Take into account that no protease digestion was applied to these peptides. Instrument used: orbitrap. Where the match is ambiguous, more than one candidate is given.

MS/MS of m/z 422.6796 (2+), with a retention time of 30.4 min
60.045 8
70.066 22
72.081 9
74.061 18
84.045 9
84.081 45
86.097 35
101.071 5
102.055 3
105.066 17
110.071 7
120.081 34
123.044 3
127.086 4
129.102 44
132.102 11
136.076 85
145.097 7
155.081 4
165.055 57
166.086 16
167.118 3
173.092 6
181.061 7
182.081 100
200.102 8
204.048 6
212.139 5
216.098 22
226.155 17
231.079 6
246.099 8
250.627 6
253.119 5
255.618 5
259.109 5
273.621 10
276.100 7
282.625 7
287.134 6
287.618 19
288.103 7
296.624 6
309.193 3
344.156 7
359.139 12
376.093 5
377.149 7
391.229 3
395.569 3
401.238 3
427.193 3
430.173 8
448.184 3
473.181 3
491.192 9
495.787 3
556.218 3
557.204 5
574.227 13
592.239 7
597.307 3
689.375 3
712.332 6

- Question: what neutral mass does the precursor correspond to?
  Taking the proton mass 1.00728 off the m/z and then multiplying by 2 gives 843.345 Da.

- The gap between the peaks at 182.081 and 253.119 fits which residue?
  A residue mass of 71.037, that of alanine (A), matches the observed gap of 71.038.

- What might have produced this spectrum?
  SQAGM(ox)TAY - 99%

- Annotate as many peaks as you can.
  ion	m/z
a1	60.045
imm T	74.061
imm Q-17	84.045
imm Q	101.071
imm Y	136.076
y1	182.081
b2	216.098
y2	253.119
internal-AGM(ox)	276.100
b3	287.134
b4	344.156
internal-AGM(ox)T	377.149
b5-64	427.193
b5-18	473.181
b5	491.192
b6-18	574.227
b6	592.239